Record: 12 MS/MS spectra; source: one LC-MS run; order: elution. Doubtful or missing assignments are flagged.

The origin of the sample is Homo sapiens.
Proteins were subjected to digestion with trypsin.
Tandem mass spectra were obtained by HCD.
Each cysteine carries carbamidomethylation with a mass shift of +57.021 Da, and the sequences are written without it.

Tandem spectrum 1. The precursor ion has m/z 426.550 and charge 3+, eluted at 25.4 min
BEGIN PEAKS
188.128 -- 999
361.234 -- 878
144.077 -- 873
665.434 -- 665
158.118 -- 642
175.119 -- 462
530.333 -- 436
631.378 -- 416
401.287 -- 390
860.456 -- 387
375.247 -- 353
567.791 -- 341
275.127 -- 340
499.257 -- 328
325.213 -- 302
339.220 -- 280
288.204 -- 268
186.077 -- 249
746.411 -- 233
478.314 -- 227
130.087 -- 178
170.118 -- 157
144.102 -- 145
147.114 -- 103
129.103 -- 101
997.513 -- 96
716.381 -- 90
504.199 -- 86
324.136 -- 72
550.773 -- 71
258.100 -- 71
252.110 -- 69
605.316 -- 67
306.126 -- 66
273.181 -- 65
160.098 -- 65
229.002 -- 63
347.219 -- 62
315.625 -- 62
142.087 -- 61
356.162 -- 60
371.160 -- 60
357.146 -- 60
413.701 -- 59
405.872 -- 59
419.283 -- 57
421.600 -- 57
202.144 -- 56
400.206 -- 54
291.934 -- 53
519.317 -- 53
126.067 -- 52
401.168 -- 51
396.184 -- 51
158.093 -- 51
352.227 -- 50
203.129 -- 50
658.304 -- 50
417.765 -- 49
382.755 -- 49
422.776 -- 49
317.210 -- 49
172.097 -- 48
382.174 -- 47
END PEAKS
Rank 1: (+42.01)-THHNDTELIR, 0.90
Chemical formula: C53H84N18O19
Cleavages seen: 9 of 9
From protein: GMP synthase [glutamine-hydrolyzing] (GMPS, P49915)
Taxon: Homo sapiens
Fragment assignments:
175.119 → y1
530.333 → y4
631.378 → y5
401.287 → y3
860.456 → y7
567.791 → y9^2
499.257 → y8^2
288.204 → y2
746.411 → y6
997.513 → y8
504.199 → internal HHND
324.136 → b5^2
258.100 → b4-NH3^2
315.625 → b5-NH3^2
158.093 → y1-NH3

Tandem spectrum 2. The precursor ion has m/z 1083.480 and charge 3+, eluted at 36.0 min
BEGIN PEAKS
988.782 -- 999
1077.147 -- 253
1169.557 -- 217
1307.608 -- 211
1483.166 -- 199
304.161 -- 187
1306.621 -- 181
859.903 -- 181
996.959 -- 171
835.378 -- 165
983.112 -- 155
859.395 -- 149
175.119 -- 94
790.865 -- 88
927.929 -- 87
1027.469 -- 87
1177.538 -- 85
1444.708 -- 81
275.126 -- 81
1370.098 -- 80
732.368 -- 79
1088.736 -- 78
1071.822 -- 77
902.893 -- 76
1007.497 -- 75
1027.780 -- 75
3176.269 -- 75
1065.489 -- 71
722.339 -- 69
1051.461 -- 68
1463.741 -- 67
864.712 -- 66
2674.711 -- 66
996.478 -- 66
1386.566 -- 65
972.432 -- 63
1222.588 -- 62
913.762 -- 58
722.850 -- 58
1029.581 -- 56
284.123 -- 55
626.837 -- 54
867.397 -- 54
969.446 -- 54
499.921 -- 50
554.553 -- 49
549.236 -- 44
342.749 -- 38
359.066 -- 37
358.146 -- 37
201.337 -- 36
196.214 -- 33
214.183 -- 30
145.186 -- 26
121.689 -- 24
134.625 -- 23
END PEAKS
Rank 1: PADPEEQ(+0.98)QSHHHHHHHHYGGLFAGAEER, 0.40; or PADPEEQQ(+0.98)SHHHHHHHHYGGLFAGAEER, 0.35; or PADPEEQQSHHHHHHHHYGGLFAGAEER with an M+1 precursor, 0.10
From protein: Zinc finger protein 281 (ZNF281, Q9Y2X9)
Taxon: Homo sapiens
Fragment assignments, taking the likeliest candidate:
1169.557 → y11
1483.166 → y25^2
304.161 → y2
1306.621 → y12
859.903 → y15^2+i
859.395 → y15^2
175.119 → y1
790.865 → y14^2
927.929 → y16^2
1370.098 → y23^2
722.339 → y13^2
996.478 → y17^2
284.123 → b3

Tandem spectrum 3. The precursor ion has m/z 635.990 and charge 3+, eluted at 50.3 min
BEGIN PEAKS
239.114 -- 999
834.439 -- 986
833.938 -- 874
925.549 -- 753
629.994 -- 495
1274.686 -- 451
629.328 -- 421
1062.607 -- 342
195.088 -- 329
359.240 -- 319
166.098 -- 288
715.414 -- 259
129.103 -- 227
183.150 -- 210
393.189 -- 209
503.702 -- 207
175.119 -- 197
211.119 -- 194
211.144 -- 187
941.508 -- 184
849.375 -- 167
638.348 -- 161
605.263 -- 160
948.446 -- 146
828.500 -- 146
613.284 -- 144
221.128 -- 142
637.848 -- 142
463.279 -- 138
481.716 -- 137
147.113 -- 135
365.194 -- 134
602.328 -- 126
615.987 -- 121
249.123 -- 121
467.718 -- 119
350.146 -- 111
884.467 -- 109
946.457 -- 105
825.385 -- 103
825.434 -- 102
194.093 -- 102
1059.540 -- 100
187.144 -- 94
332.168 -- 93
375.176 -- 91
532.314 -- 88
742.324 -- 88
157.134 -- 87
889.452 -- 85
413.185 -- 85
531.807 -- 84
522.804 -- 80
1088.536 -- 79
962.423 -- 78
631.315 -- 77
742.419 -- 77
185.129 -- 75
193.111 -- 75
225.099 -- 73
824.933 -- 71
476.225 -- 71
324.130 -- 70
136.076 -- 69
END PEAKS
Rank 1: HTPASHPDHPLLQDALR with an M+1 precursor, 0.90
Chemical formula: C83H129N27O25
Cleavages seen: 10 of 16
From protein: Breakpoint cluster region protein (BCR, P11274)
Taxon: Homo sapiens
Fragment assignments:
239.114 → b2
834.439 → y15^2+i
833.938 → y15^2
925.549 → y8
629.994 → prec-NH3^3
1274.686 → y11
629.328 → y11-NH3^2
1062.607 → y9
359.240 → y3
715.414 → y6
183.150 → internal PL-CO
393.189 → internal PASH
175.119 → y1
211.119 → a2
211.144 → internal PL
638.348 → internal PLLQDA
828.500 → y7
613.284 → b6-H2O
637.848 → y11^2
463.279 → y8^2
481.716 → b9-H2O^2
602.328 → y5
350.146 → internal HPD
884.467 → y16^2
825.434 → y15-H2O^2+i
157.134 → internal AL-CO
413.185 → b8-H2O^2
531.807 → y9^2
522.804 → y9-H2O^2
962.423 → b9-H2O
185.129 → internal AL
225.099 → internal SH
824.933 → y15-H2O^2
476.225 → b5-H2O

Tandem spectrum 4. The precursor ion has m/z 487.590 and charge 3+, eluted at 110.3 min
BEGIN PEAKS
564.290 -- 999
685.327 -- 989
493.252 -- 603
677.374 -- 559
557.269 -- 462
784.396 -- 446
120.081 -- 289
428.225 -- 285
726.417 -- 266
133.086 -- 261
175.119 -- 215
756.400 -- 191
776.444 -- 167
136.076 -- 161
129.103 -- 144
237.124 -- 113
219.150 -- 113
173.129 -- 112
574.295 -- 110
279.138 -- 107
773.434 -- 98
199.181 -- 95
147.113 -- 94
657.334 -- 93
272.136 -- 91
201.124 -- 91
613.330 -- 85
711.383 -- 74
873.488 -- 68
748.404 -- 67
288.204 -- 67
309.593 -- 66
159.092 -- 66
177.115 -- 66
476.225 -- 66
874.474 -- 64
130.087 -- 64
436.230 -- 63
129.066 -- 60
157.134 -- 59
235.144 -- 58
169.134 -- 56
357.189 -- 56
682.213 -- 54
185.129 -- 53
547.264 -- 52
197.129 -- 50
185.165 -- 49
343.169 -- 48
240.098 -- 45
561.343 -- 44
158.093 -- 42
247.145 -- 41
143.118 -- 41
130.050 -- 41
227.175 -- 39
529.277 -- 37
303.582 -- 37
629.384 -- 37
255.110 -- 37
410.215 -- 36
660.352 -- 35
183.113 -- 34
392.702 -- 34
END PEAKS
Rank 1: (+42.01)-GAVSAEQVIAGFNR, 0.90
Chemical formula: C63H101N19O21
Cleavages seen: 6 of 13
From protein: Prefoldin subunit 2 (PFDN2, Q9UHV9)
Taxon: Homo sapiens
Fragment assignments:
564.290 → y5
493.252 → y4
677.374 → y6
120.081 → F immonium
175.119 → y1
776.444 → y7
272.136 → y2-NH3
476.225 → y4-NH3
436.230 → y3
129.066 → internal AG
157.134 → internal IA-CO
185.129 → internal IA
547.264 → y5-NH3
158.093 → y1-NH3
660.352 → y6-NH3

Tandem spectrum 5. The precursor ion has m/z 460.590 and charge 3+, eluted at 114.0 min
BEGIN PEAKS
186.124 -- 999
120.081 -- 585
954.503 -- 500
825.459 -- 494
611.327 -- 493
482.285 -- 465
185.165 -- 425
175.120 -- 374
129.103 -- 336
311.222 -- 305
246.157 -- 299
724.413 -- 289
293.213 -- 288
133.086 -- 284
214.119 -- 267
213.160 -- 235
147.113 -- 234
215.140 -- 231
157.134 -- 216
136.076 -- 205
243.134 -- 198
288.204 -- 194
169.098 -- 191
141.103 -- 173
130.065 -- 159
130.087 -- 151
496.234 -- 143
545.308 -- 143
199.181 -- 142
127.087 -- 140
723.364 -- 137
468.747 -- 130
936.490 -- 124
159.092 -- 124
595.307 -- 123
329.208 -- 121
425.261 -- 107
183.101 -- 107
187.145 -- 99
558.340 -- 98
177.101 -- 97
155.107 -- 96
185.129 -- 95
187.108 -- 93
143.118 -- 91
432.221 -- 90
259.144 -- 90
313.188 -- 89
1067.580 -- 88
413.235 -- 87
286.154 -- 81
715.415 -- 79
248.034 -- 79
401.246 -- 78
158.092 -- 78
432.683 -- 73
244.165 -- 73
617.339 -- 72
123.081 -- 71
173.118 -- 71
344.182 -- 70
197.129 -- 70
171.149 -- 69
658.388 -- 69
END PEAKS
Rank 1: NVVLQ(+0.98)TLEGHLR, 0.90
Chemical formula: C60H102N18O19
Cleavages seen: 10 of 11
From protein: Flotillin-2 (FLOT2, Q14254)
Taxon: Homo sapiens
Fragment assignments:
186.124 → a2
954.503 → y8
825.459 → y7
611.327 → y5
482.285 → y4
175.120 → y1
724.413 → y6
214.119 → b2
288.204 → y2
468.747 → y8-H2O^2
936.490 → y8-H2O
425.261 → y3
313.188 → b3
1067.580 → y9
413.235 → y7^2
158.092 → y1-NH3
344.182 → internal LQ(+0.98)T

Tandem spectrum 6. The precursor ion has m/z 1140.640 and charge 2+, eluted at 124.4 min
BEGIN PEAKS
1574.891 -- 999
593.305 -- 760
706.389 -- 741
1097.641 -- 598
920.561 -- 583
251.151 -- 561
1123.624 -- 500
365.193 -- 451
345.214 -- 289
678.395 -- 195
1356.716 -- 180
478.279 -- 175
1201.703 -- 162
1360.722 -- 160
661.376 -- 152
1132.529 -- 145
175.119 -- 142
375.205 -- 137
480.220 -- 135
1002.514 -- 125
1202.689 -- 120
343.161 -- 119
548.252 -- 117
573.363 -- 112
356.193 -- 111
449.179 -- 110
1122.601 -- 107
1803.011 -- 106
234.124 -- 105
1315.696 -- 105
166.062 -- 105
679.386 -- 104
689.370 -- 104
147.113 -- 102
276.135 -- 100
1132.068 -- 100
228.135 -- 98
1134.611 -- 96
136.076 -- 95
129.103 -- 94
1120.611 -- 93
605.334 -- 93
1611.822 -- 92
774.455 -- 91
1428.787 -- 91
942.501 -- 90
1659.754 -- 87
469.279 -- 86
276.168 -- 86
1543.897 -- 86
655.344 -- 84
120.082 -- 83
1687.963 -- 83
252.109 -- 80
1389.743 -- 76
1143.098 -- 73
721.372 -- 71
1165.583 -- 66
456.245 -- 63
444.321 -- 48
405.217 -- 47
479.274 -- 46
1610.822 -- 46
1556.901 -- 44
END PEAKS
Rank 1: IHNIDIPTTQQVPHIEALLK, 0.90
Chemical formula: C103H170N28O30
Cleavages seen: 9 of 19
From protein: Structural maintenance of chromosomes flexible hinge domain-containing protein 1 (SMCHD1, A6NHR9)
Taxon: Homo sapiens
Fragment assignments:
1574.891 → y14
593.305 → b5
706.389 → b6
920.561 → y8
251.151 → b2
365.193 → b3
678.395 → a6
478.279 → b4
1360.722 → b12
480.220 → internal HNID
343.161 → internal NID
573.363 → y5
356.193 → internal QQV
1803.011 → y16
689.370 → b6-NH3
147.113 → y1
228.135 → internal NI
129.103 → y1-H2O
655.344 → internal PTTQQV
1687.963 → y15
252.109 → internal HN
456.245 → internal NIDI
444.321 → y4

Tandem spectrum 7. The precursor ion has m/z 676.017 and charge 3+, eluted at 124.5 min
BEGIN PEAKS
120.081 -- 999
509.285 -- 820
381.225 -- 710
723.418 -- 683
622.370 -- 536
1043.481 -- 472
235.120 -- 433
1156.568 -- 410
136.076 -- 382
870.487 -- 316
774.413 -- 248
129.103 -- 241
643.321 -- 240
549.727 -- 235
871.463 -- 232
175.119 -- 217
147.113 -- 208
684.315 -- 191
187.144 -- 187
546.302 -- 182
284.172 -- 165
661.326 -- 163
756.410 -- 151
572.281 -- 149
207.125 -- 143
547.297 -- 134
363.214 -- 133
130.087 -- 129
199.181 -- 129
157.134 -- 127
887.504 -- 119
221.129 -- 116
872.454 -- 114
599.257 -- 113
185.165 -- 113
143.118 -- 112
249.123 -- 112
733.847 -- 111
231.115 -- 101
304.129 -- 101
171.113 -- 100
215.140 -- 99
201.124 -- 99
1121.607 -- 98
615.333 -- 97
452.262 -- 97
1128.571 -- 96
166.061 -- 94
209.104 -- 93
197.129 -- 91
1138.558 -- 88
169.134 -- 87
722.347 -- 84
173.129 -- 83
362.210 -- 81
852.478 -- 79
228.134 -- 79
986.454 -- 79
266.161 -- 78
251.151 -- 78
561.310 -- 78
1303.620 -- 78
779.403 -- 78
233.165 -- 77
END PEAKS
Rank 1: GTYIHALDN(+0.98)GLFTLGAPHK, 0.99
Chemical formula: C93H140N24O27
Cleavages seen: 13 of 18
From protein: Protein FRG1 (FRG1, Q14331)
Taxon: Homo sapiens
Fragment assignments:
120.081 → F immonium
509.285 → y5
381.225 → y3
723.418 → y7
622.370 → y6
1043.481 → b10
235.120 → internal PH
1156.568 → b11
136.076 → Y immonium
870.487 → y8
129.103 → y1-H2O
643.321 → b6
147.113 → y1
187.144 → internal TL-CO
284.172 → y2
756.410 → b7
572.281 → b5
207.125 → internal PH-CO
363.214 → y3-H2O
130.087 → y1-NH3
221.129 → internal FT-CO
143.118 → internal GL-CO
249.123 → internal FT
231.115 → internal FT-H2O
304.129 → b3-H2O
171.113 → internal GL
215.140 → internal TL
452.262 → y4
1128.571 → a11
209.104 → internal HA
197.129 → internal TL-H2O
1138.558 → b11-H2O
362.210 → y7^2
852.478 → y8-H2O
986.454 → b9
266.161 → y2-H2O
251.151 → internal IH
1303.620 → b12

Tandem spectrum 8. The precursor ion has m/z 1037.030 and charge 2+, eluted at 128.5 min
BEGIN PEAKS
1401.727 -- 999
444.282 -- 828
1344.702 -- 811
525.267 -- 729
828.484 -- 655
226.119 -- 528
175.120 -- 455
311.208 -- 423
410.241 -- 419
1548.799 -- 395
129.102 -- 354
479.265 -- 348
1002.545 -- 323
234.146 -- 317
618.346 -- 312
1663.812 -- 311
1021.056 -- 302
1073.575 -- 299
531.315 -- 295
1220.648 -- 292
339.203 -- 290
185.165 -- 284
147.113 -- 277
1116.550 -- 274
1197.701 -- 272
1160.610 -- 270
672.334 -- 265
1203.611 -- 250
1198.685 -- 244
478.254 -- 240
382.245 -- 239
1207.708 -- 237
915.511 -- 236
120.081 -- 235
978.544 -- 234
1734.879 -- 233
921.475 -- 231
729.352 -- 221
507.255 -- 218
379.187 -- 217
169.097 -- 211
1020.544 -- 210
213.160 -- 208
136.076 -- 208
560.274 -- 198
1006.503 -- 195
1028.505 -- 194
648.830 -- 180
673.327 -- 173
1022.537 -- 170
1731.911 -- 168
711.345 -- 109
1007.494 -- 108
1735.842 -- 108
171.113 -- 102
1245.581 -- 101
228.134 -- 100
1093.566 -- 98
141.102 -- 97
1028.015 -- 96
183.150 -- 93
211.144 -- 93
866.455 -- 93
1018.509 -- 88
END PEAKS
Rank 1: PAGLADFGPSSASSPLSSPLSK, 0.99
Chemical formula: C91H145N23O32
Cleavages seen: 17 of 21
From protein: Chromatin-remodeling ATPase INO80 (INO80, Q9ULG1)
Taxon: Homo sapiens
Fragment assignments:
1401.727 → y15
444.282 → y4
1344.702 → y14
525.267 → b6
828.484 → y8
226.119 → b3
311.208 → a4
410.241 → b5
1548.799 → y16
129.102 → y1-H2O
1002.545 → y10
234.146 → y2
618.346 → y6
1663.812 → y17
1073.575 → y11
531.315 → y5
339.203 → b4
147.113 → y1
1160.610 → y12
672.334 → b7
382.245 → a5
915.511 → y9
120.081 → F immonium
729.352 → b8
507.255 → b6-H2O
169.097 → b2
1028.505 → prec-NH3^2
711.345 → b8-H2O
171.113 → internal GL
1245.581 → b14
141.102 → a2
1028.015 → prec-H2O^2
183.150 → internal PL-CO
211.144 → internal PL

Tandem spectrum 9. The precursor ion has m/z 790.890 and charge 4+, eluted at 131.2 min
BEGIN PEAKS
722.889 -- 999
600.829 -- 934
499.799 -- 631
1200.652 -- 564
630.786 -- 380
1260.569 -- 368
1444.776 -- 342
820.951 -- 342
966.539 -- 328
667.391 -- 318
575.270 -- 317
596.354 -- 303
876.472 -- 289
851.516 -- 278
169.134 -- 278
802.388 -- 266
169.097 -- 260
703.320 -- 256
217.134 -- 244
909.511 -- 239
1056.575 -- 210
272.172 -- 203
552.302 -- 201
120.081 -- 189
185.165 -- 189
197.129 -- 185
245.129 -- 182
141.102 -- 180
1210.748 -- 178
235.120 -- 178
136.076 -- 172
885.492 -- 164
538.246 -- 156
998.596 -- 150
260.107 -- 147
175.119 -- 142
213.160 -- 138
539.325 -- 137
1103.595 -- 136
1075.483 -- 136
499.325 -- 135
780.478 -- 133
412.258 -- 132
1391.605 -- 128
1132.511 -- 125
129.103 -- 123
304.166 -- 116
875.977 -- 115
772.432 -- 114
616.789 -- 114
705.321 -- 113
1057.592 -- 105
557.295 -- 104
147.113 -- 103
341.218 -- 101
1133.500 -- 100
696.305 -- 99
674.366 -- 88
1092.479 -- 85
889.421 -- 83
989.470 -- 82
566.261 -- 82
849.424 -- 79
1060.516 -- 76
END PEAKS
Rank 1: PAYSFHVSADGQMQPVPFPHDALAGPGIPR with an M+1 precursor, 0.85
Chemical formula: C144H211N39O40S
Cleavages seen: 23 of 29
From protein: Transducin-like enhancer protein 3 (TLE3, Q04726)
Taxon: Homo sapiens
Fragment assignments:
722.889 → y14^2
600.829 → y12^2
1200.652 → y12
630.786 → b12^2
1260.569 → b12
1444.776 → y14
820.951 → y16^2
966.539 → y10
667.391 → y7
596.354 → y6
876.472 → y17-NH3^2
851.516 → y9
169.134 → internal PV-CO
802.388 → b7
169.097 → b2
703.320 → b6
217.134 → internal PF-CO
272.172 → y2
552.302 → y11^2
120.081 → F immonium
197.129 → internal PV
245.129 → internal PF
141.102 → a2
235.120 → internal PH
136.076 → Y immonium
538.246 → b10^2
260.107 → internal QM
175.119 → y1
539.325 → y5
1103.595 → y11
1075.483 → b10
780.478 → y8
1391.605 → b13
1132.511 → b11
304.166 → a3
875.977 → y17-H2O^2
772.432 → y15^2
696.305 → b13^2
674.366 → y13^2
889.421 → b8
566.261 → b5

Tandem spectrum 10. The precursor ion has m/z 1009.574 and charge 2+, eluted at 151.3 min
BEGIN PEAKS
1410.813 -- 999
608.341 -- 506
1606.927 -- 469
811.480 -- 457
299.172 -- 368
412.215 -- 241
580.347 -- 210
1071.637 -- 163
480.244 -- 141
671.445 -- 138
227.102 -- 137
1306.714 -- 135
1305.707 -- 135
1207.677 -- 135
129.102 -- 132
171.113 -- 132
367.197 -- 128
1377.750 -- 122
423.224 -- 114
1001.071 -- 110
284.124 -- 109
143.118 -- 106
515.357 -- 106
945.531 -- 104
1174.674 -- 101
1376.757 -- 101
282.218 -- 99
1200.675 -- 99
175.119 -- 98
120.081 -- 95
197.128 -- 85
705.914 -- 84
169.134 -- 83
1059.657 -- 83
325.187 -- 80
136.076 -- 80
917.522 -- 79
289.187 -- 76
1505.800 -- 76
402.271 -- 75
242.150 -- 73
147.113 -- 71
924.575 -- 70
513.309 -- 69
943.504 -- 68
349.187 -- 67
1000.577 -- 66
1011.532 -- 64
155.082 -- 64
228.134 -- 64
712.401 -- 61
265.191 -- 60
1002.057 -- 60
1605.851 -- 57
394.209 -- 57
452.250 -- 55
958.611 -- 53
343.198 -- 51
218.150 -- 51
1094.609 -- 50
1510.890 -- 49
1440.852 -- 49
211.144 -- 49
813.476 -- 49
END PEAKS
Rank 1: KGPEPVPLEFIPAQGLLGR, 0.90
Chemical formula: C94H152N24O25
Cleavages seen: 8 of 18
From protein: Nucleolar complex protein 4 homolog (NOC4L, Q9BVI4)
Taxon: Homo sapiens
Fragment assignments:
1410.813 → y13
608.341 → b6
1606.927 → y15
811.480 → y8
299.172 → internal QGL
412.215 → b4
580.347 → a6
1071.637 → y10
227.102 → internal PE
1207.677 → b11
171.113 → internal GL
423.224 → internal PEPV
1001.071 → prec-NH3^2
284.124 → internal GPE
143.118 → internal GL-CO
945.531 → y18^2
1200.675 → y11
175.119 → y1
120.081 → F immonium
197.128 → internal PV
705.914 → y13^2
169.134 → internal PV-CO
924.575 → y9
1000.577 → prec-H2O^2
155.082 → internal GP
394.209 → b4-H2O
211.144 → internal PL

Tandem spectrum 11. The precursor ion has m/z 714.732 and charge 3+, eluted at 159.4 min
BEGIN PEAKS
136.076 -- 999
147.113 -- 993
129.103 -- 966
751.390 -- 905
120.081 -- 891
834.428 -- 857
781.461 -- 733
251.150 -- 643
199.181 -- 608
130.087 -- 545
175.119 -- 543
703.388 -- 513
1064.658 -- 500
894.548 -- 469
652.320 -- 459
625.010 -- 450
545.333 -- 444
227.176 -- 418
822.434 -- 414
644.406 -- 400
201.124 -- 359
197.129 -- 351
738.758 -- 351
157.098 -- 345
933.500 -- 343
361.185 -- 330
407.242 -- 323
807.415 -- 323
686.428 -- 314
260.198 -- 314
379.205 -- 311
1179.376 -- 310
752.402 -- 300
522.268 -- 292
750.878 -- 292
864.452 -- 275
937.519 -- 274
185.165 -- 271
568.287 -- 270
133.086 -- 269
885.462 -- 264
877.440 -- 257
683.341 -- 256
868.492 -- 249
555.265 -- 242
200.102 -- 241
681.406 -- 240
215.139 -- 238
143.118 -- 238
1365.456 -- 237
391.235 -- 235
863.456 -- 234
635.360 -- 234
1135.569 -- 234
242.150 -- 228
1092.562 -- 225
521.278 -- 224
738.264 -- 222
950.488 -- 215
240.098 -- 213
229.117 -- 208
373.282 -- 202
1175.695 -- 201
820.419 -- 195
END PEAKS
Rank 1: (+43.01)-ILHGGMVAQQGLLHVGDIIK, 0.99
Chemical formula: C95H160N28O26S
Cleavages seen: 17 of 19
From protein: MAGUK p55 subfamily member 2 (MPP2, Q14168)
Taxon: Homo sapiens
Fragment assignments:
147.113 → y1
129.103 → a1
751.390 → b7
781.461 → y7
251.150 → internal LH
199.181 → internal LL-CO
130.087 → y1-NH3
1064.658 → y10
894.548 → y8
652.320 → b6
625.010 → y18^3
545.333 → y5
227.176 → internal LL
822.434 → b8
644.406 → y6
201.124 → internal DI-CO
157.098 → b1
933.500 → b18-NH3^2
407.242 → b3
260.198 → y2
568.287 → b11^2
885.462 → b17^2
868.492 → y17^2
200.102 → internal AQ
391.235 → y7^2
1135.569 → b11
521.278 → b5
950.488 → b9
229.117 → internal DI
373.282 → y3
1175.695 → y11-NH3

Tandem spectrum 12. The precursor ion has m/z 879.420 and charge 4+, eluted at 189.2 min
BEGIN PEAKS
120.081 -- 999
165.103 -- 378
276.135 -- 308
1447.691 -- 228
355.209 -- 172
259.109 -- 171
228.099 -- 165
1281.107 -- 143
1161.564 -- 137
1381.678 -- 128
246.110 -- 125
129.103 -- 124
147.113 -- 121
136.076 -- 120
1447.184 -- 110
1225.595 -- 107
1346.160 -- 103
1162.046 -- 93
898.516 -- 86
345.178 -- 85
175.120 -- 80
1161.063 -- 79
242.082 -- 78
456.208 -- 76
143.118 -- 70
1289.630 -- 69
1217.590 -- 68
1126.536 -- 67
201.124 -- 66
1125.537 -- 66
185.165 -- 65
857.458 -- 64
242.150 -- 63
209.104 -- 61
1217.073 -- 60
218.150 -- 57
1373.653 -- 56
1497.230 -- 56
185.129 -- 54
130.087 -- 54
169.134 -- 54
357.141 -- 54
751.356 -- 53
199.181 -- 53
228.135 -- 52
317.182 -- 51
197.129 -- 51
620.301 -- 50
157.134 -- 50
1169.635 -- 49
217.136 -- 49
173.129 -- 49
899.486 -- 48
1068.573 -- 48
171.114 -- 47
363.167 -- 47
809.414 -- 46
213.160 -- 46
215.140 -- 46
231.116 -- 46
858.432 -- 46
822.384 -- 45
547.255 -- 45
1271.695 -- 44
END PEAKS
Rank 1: FQSSAVMALQEASEAYLVGLFEDTNLCAIHAK with an M+1 precursor, 0.65; or FQSSAVMALQEASEAYLVGLFEDTN(+0.98)LCAIHAK, 0.20; or FQSSAVMALQ(+0.98)EASEAYLVGLFEDTNLCAIHAK, 0.05
From protein: Histone H3.2 (H3C15, Q71DI3)
Taxon: Homo sapiens
Fragment assignments, taking the likeliest candidate:
120.081 → F immonium
276.135 → b2
355.209 → y3
259.109 → b2-NH3
228.099 → internal SSA-H2O
1281.107 → y23-H2O^2
1161.564 → y21^2
246.110 → internal SSA
129.103 → y1-H2O
147.113 → y1
136.076 → Y immonium
345.178 → internal SSAV
143.118 → internal AV-CO
1217.590 → y22-NH3^2
1126.536 → y10-NH3+i
201.124 → y2-NH3
1125.537 → y10-NH3
185.165 → internal LV-CO
242.150 → internal LQ
209.104 → internal HA
218.150 → y2
1497.230 → y27^2
185.129 → internal AL
130.087 → y1-NH3
228.135 → internal NL
620.301 → b6
157.134 → internal AL-CO
171.114 → internal AV
363.167 → b3
213.160 → internal LV
231.116 → internal VM
822.384 → b8